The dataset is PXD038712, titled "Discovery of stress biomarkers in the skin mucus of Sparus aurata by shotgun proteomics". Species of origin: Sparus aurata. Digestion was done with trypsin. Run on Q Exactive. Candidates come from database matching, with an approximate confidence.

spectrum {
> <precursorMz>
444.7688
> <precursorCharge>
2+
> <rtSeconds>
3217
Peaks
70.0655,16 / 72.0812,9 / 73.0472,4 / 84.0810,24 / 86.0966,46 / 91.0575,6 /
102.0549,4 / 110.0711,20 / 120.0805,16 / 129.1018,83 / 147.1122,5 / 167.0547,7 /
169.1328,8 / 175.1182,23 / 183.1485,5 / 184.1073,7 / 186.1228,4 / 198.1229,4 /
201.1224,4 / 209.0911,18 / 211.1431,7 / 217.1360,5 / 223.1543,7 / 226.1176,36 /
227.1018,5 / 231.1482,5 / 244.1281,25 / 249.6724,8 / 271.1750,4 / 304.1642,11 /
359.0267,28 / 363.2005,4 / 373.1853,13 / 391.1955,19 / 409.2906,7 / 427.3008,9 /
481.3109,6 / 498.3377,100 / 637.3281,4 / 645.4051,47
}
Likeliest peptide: DKFPLIR (confidence 85%)
Mods: none | Molecular formula: C42H69N11O10 | Theoretical neutral mass: 887.5229 Da | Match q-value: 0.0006 | Measured neutral mass: 887.523 Da | Residues whose order the peaks leave open: D1-K2, P4-I6
Peak annotations:
* 498.3377 = y4
* 645.4051 = y5
* 86.0966 = L/I immonium
* 226.1176 = b2-H2O
* 244.1281 = b2
* 84.0810 = K-NH3 immonium
* 175.1182 = y1
* 391.1955 = b3
* 70.0655 = P immonium
* 120.0805 = F immonium
* 373.1853 = b3-H2O
* 249.6724 = y4++
* 211.1431 = int(PL)
* 481.3109 = y4-NH3
* 227.1018 = b2-NH3
* 183.1485 = int(PL-CO)
* 363.2005 = a3
* 271.1750 = y2-NH3